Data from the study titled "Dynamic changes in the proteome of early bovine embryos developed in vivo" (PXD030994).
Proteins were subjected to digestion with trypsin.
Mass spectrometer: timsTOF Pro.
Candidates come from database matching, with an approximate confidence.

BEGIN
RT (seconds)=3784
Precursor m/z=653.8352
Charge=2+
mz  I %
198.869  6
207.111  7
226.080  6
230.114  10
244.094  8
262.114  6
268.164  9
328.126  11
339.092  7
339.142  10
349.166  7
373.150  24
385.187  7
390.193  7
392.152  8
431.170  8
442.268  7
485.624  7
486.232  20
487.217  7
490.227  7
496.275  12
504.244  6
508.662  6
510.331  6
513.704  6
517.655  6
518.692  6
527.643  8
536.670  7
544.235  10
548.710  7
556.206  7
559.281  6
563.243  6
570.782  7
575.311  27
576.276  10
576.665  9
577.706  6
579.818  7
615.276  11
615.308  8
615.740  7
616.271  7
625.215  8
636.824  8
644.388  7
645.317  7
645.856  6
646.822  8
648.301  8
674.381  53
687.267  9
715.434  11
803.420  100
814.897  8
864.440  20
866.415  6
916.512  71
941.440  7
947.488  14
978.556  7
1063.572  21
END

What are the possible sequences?
ENFLEVGTLER (confidence 99%)

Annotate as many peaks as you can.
[(226.080, "b2-H2O"), (244.094, "b2"), (373.150, "b3-H2O"), (486.232, "b4-H2O"), (487.217, "b4-NH3"), (504.244, "b4"), (575.311, "y5"), (615.276, "b5-H2O"), (616.271, "b5-NH3"), (645.317, "precursor-NH3(2+)"), (674.381, "y6"), (803.420, "y7"), (916.512, "y8"), (1063.572, "y9")]

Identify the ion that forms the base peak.
At m/z 803.420: y7, corresponding to the last 7 residues (EVGTLER), charge 1+.